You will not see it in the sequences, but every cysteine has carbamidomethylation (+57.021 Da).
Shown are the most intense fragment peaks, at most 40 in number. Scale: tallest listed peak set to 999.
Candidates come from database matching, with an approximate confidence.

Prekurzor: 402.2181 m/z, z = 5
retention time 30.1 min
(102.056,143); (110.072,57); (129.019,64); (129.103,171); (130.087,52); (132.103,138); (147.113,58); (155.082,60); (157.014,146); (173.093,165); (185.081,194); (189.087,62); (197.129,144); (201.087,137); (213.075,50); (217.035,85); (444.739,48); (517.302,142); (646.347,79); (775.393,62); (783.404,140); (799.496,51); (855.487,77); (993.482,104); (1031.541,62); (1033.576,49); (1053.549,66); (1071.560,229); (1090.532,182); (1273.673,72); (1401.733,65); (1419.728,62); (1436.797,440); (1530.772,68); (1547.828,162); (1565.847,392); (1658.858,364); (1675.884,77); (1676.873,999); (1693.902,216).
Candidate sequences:
  AELQEGARQKLHELQEK (99%)
Chemical formula: C85H143N27O29 | Cleavages seen: 8 of 16 | From protein: Apolipoprotein A-I (APOA1, P02647) | Residues: 148-164 | Protein's organism: Homo sapiens | Order taken from the database: A1-E2, G6-L11, L14-E16
Marked peaks:
(102.056,143) <immonium E>; (110.072,57) <immonium H>; (129.019,64) <n/a>; (129.103,171) <y1-H2O+>; (130.087,52) <y1-NH3+>; (132.103,138) <n/a>; (147.113,58) <y1+>; (155.082,60) <n/a>; (157.014,146) <n/a>; (173.093,165) <a2+>; (185.081,194) <n/a>; (189.087,62) <n/a>; (197.129,144) <n/a>; (201.087,137) <b2+>; (213.075,50) <n/a>; (217.035,85) <n/a>; (444.739,48) <n/a>; (517.302,142) <y4+>; (646.347,79) <y5+>; (775.393,62) <n/a>; (783.404,140) <y6+>; (799.496,51) <n/a>; (855.487,77) <n/a>; (993.482,104) <n/a>; (1031.541,62) <n/a>; (1033.576,49) <n/a>; (1053.549,66) <n/a>; (1071.560,229) <n/a>; (1090.532,182) <n/a>; (1273.673,72) <n/a>; (1401.733,65) <n/a>; (1419.728,62) <n/a>; (1436.797,440) <y12+>; (1530.772,68) <n/a>; (1547.828,162) <y13-H2O+>; (1565.847,392) <y13+>; (1658.858,364) <n/a>; (1675.884,77) <y14-H2O+>; (1676.873,999) <y14-NH3+>; (1693.902,216) <y14+>.

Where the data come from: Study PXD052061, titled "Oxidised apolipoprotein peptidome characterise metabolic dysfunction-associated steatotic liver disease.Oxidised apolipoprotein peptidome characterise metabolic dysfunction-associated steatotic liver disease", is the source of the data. The sample material stems from Homo sapiens. Sample details: material: serum. Sample preparation did not include digestion with a protease. Measurements were performed with Q Exactive as the instrument.